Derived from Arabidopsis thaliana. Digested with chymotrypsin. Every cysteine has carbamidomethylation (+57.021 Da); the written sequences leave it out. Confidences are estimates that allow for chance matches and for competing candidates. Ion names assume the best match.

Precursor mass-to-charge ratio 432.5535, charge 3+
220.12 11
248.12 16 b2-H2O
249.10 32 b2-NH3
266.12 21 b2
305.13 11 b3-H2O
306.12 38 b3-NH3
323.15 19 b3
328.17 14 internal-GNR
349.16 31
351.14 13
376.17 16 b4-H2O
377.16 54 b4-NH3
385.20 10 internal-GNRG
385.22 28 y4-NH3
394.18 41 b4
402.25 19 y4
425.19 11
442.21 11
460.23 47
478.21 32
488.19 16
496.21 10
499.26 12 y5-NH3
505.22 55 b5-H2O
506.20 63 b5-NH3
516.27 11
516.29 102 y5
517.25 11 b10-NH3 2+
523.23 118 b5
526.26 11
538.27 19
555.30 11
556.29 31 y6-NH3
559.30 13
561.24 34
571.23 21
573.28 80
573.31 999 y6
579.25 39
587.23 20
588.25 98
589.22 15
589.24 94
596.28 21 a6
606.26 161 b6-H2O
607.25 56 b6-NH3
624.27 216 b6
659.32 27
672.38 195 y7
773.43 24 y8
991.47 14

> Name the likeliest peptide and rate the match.
QHGAETVGNRGGL (confident)

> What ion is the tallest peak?
Peak m/z 573.31 -> y6: the last 6 residues (GNRGGL), charge 1+.